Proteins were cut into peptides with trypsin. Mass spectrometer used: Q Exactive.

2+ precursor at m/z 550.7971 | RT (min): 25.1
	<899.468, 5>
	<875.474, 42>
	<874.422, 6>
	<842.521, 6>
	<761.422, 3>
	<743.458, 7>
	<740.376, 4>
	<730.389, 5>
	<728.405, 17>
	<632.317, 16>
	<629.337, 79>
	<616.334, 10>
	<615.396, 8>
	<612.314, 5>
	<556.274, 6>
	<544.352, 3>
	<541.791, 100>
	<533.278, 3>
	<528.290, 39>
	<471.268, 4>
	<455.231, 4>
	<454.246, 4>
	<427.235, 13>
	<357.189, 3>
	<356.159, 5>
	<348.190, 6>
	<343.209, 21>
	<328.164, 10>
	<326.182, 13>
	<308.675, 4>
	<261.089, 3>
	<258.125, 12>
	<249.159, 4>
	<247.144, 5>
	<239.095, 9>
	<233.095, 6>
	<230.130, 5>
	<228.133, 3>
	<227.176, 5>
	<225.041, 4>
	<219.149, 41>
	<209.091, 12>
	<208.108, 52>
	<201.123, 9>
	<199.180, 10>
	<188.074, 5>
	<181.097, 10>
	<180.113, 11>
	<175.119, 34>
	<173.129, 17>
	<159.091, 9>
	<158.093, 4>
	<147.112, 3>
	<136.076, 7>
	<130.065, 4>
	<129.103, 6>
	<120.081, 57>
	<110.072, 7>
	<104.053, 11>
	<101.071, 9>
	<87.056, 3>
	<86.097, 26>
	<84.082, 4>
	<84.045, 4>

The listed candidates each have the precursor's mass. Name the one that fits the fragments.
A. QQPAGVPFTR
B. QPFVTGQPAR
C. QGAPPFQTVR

QPFVTGQPAR, labeled B.

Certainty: 99%
Marked peaks: [(84.045, "imm. Q-NH3"), (101.071, "a1"), (120.081, "imm. F"), (158.093, "y1-NH3"), (173.129, "internal VT-CO"), (175.119, "y1"), (201.123, "internal VT"), (208.108, "b2-H2O"), (209.091, "b2-NH3"), (219.149, "internal FV-CO"), (247.144, "internal FV"), (326.182, "y3-NH3"), (343.209, "y3"), (348.190, "internal FVT"), (356.159, "b3-NH3"), (454.246, "b4-H2O"), (455.231, "b4-NH3"), (471.268, "y4"), (528.290, "y5"), (541.791, "parent-H2O^2"), (556.274, "b5-NH3"), (612.314, "b6-H2O"), (629.337, "y6"), (728.405, "y7"), (740.376, "b7-H2O"), (875.474, "y8")]
Probably mixed in: WAVQAAAVRK, charge 2, m/z 550.32; its peaks: y1 147.112, b2 258.125, b3 357.189, y6 615.396, y7 743.458, y8 842.521